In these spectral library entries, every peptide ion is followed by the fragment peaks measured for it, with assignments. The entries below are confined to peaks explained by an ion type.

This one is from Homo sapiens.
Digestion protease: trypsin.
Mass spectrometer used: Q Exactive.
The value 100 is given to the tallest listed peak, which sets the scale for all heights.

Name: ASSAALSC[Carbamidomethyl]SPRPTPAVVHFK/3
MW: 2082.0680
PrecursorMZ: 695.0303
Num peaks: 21
143.118 5 internal AV-CO
147.113 2 y1
159.076 6 b2
171.112 2 internal AV
212.104 3 internal SAA-H2O
228.097 18 b3-H2O
230.113 5 internal SAA
294.180 5 y2
299.135 7 b4-H2O
317.145 2 b4
343.197 2 internal SAAL
370.169 2 b5-H2O
388.185 2 b5
431.240 10 y3
624.856 4 y11++
748.393 13 y13++
1582.812 100 y14
1695.894 96 y15
1766.932 76 y16
1837.979 20 y17
1925.000 37 y18
Certainty: confident, 99%

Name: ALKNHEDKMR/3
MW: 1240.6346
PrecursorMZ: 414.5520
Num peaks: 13
157.133 37 a2
175.118 10 y1
306.159 4 y2
408.190 8 y6++
434.250 12 y3
456.698 7 y7-NH3++
465.213 24 y7++
520.750 25 y8-NH3++
549.276 17 y4
678.317 16 y5
929.418 5 y7
930.425 5 y7 iso1
1057.511 100 y8
Certainty: confident, 99%

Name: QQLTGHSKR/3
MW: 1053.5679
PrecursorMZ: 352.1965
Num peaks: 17
175.118 26 y1
187.144 3 internal LT-CO
197.127 4 internal LT-H2O
215.138 2 internal LT
239.113 14 b2-H2O
240.097 17 b2-NH3
303.212 7 y2
390.245 60 y3
390.726 7 y7-H2O++
509.294 10 y4-H2O
510.266 18 b5-H2O
527.303 45 y4
584.323 65 y5
667.362 10 y6-H2O
685.371 100 y6
798.453 24 y7
909.487 27 y8-NH3
Certainty: confident, 99%